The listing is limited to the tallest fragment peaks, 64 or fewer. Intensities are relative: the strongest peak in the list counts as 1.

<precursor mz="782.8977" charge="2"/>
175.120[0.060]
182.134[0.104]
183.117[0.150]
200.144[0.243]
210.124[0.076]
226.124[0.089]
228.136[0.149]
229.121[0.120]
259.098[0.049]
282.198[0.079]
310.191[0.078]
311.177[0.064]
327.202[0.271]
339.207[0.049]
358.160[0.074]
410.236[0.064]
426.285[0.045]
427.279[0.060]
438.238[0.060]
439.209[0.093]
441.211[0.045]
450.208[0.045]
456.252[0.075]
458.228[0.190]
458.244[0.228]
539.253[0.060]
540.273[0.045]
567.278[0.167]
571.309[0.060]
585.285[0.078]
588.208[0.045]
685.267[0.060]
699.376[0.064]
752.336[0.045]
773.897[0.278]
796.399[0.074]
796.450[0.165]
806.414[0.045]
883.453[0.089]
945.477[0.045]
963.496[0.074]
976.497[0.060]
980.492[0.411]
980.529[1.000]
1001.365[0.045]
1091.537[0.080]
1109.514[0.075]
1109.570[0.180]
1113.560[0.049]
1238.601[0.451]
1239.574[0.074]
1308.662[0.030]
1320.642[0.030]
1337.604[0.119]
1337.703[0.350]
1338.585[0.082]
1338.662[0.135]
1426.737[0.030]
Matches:
1. QVVEEPSPQLPADR (99%)
Mods: none; Chemical formula: C67H109N19O24; Calculated mass: 1563.7893 Da; Intensity explained: 51%; Backbone bonds with an ion: 9 of 13; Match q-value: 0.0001; Protein match: Dual specificity mitogen-activated protein kinase kinase 3 (MAP2K3, P46734); Taxon: Homo sapiens; Precursor neutral mass: 1563.781 Da; Order not fixed by the main ion series: Q1-V2, S7-P8, P11-D13
Identified fragments: 175.120 = y1, 458.228 = y4, 571.309 = y5, 699.376 = y6, 883.453 = y8, 980.529 = y9, 1109.570 = y10, 1238.601 = y11, 228.136 = b2, 327.202 = b3, 456.252 = b4, 585.285 = b5, 441.211 = y4-NH3, 963.496 = y9-NH3, 1091.537 = y10-H2O, 1320.642 = y12-NH3, 210.124 = b2-H2O, 438.238 = b4-H2O, 567.278 = b5-H2O, 752.336 = b7-NH3, 773.897 = precursor-H2O++, 358.160 = VEE internal, 410.236 = QLPA internal

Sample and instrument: The specimen is from Homo sapiens. Enzyme used for proteolysis: trypsin. Instrument used: TripleTOF 5600.